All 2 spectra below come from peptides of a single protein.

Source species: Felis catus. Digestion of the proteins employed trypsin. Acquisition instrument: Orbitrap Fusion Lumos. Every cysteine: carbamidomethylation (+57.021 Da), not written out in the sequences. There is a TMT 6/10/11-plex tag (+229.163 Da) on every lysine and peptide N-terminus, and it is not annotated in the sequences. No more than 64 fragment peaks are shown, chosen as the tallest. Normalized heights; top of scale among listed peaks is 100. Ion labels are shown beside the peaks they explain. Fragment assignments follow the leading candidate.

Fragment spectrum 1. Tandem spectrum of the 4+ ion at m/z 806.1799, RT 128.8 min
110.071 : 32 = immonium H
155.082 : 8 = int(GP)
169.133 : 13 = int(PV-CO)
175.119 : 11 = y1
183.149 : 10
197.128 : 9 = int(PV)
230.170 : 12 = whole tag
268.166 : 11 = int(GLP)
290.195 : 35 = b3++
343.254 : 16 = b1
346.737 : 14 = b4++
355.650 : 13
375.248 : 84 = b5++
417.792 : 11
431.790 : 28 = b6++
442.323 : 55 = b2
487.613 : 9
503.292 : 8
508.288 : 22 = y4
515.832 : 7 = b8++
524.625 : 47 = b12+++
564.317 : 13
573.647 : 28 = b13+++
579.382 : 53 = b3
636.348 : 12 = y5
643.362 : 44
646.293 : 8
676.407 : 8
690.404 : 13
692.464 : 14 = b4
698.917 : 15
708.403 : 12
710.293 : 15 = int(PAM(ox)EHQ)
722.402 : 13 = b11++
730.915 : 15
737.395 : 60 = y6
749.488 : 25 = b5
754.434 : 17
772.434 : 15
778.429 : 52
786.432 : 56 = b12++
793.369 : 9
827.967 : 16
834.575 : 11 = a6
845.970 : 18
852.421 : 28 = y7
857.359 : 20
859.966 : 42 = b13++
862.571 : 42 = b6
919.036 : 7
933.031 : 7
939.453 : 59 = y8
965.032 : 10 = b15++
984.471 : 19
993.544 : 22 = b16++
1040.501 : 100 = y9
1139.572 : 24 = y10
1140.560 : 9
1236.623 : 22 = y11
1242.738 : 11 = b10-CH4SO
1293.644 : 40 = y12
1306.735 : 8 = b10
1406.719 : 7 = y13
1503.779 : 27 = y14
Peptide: LVHLGLPAM(ox)EHQFPLGPVTSDTQGLYR
Assignment confidence: 99%

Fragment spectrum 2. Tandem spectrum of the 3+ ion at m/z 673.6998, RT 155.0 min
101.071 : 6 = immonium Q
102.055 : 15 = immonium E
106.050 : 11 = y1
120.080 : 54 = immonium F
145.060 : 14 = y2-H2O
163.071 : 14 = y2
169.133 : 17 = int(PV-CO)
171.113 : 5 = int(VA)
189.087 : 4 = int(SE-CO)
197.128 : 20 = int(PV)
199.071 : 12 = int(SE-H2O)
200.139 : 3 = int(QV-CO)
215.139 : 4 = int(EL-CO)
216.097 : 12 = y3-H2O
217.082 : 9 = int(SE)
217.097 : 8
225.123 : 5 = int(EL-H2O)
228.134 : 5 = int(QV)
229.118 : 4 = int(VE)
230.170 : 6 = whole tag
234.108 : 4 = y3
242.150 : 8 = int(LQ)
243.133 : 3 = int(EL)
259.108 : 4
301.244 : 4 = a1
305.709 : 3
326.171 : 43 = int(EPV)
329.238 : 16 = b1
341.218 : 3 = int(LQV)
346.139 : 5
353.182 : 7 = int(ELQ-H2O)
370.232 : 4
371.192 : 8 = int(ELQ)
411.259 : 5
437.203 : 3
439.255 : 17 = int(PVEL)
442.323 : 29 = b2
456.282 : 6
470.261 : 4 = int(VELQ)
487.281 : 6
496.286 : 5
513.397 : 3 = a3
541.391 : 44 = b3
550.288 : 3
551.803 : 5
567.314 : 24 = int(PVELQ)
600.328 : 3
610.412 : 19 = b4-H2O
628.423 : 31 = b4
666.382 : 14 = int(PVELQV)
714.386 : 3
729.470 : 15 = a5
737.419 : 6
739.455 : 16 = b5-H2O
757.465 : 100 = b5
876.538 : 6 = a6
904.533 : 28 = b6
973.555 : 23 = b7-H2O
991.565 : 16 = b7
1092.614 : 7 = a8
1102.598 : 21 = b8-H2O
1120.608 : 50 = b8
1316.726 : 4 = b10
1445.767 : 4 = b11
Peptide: VLVSEFSEPVELQVAGS
Assignment confidence: 99%

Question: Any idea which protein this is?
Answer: Ig-like domain-containing protein (A1BG, A0ABI8APP3).

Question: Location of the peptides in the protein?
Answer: LVHLGLPAMEHQFPLGPVTSDTQGLYR (69-95), VLVSEFSEPVELQVAGS (487-503).

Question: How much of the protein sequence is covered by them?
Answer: Of the 503 residues in the protein, the peptides cover 44, or 9%.